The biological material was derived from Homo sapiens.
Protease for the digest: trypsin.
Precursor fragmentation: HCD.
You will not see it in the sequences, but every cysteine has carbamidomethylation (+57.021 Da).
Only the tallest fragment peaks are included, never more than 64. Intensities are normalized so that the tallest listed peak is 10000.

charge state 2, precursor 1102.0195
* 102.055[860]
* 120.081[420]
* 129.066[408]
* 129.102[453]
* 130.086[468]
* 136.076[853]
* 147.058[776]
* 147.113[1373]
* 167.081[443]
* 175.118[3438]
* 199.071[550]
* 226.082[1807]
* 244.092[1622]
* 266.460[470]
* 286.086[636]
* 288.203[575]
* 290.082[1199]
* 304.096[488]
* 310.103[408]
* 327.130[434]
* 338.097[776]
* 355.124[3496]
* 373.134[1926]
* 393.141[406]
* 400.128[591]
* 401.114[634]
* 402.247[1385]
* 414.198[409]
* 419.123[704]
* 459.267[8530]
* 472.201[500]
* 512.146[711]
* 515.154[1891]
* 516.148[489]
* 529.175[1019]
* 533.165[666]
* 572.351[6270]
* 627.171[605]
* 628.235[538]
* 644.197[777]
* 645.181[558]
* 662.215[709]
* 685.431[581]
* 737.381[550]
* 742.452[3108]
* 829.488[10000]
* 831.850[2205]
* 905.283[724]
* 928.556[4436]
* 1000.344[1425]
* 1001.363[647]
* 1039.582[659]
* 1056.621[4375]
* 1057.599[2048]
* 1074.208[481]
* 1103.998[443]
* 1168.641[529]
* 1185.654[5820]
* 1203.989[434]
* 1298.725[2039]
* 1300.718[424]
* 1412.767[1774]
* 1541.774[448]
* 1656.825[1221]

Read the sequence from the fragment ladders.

The precursor at m/z 1102.0195, charge 2+, has a neutral mass of 2202.024 Da.

From a start of water plus a proton (19.018), the y ions read from the C-terminal end:
y1 175.118: +156.100 = R
y2 288.203: +113.085 = L/I
y3 402.247: +114.044 = N
y4 459.267: +57.020 = G
y5 572.351: +113.084 = L/I
y6 685.431: +113.080 = L/I
y7 742.452: +57.021 = G
y8 829.488: +87.036 = S
y9 928.556: +99.068 = V
y10 1056.621: +128.065 = Q
y11 1185.654: +129.033 = E
y12 1298.725: +113.071 = L/I
y13 1412.767: +114.042 = N
y15 1656.825: +244.058 = a gap that may be D + E (this step gives no order)
The whole peptide (MH+) lies 546.21 above the last y ion, matching an unresolved gap

The b ions, taken from the N-terminus, build up from a proton (1.007):
b? 662.215: +661.208 = an unresolved gap
b? 905.283: +243.068 = a gap that may be D + Q, or E + N (this step gives no order)

Between the cleavages of b 662.215 and y 1656.825, by the precursor mass: 115.00 = D
Between the cleavages of b 662.215 and y 1412.767, by the precursor mass: 129.06 = E

The steps fix [546.21 Da]DENLEQVSGLLGNLR, where a mass stands for residues that they leave open. Leu and Ile weigh the same, so both are written L.

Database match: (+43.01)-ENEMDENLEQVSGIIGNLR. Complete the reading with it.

- (+43.01)-ENEM: calculated 546.174, observed 546.21
Calculated mass 2202.022 Da; observed 2202.024 Da.

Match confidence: almost certain
Fragment annotation: 102.055 [imm E] | 175.118 [y1] | 226.082 [int. NE-H2O] | 244.092 [int. NE] | 288.203 [y2] | 402.247 [y3] | 459.267 [y4] | 472.201 [int. DENL] | 529.175 [b4-H2O] | 572.351 [y5] | 644.197 [b5-H2O] | 645.181 [b5-NH3] | 662.215 [b5] | 685.431 [y6] | 742.452 [y7] | 829.488 [y8] | 905.283 [b7] | 928.556 [y9] | 1001.363 [b8-NH3] | 1039.582 [y10-NH3] | 1056.621 [y10] | 1168.641 [y11-NH3] | 1185.654 [y11] | 1298.725 [y12] | 1412.767 [y13] | 1656.825 [y15]